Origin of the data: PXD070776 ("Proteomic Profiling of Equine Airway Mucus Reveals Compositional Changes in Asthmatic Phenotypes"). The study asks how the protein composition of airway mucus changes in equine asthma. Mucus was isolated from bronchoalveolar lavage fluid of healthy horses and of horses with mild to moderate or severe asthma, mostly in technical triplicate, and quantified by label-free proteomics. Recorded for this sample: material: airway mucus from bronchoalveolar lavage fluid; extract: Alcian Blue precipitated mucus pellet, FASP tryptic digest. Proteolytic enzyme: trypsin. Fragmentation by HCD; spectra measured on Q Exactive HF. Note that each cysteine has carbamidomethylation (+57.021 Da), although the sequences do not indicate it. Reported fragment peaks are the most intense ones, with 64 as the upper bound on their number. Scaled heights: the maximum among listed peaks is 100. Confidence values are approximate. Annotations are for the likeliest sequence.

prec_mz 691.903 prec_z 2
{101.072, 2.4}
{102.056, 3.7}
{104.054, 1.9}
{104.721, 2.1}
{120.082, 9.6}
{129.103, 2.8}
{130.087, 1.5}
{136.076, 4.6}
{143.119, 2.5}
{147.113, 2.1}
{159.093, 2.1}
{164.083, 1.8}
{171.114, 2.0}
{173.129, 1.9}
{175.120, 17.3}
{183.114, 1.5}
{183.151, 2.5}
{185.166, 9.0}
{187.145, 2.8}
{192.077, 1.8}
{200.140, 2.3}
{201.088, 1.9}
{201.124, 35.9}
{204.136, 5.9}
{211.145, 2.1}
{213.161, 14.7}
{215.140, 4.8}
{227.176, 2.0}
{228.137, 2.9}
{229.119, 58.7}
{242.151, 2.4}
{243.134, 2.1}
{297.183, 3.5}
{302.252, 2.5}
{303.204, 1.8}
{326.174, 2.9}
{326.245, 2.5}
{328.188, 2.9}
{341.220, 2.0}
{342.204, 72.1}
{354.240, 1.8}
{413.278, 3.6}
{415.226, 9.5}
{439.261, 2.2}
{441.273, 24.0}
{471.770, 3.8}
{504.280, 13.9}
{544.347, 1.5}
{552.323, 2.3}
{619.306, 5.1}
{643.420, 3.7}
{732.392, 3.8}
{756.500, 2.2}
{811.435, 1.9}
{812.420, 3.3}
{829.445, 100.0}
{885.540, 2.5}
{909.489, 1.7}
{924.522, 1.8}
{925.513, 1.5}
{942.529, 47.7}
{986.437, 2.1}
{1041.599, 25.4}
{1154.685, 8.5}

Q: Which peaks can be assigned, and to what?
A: y_1 (175.120), LP-CO internal (183.151), LV-CO internal (185.166), LT-CO internal (187.145), a_2 (201.124), LP internal (211.145), LV internal (213.161), LT internal (215.140), IL internal (227.176), b_2 (229.119), PLD internal (326.174), ILV internal (326.245), b_3 (342.204), a_4 (413.278), y_7(2+) (415.226), b_4 (441.273), y_8(2+) (471.770), y_4 (504.280), y_5 (619.306), y_6 (732.392), y_7-H2O (811.435), y_7-NH3 (812.420), y_7 (829.445), y_8-H2O (924.522), y_8 (942.529), y_9 (1041.599), y_10 (1154.685)

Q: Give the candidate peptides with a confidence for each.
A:
- DILVLPLDLTDR 99%

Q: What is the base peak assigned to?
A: The peak at m/z 829.445 belongs to y_7, i.e. the last 7 residues (PLDLTDR), charge 1+.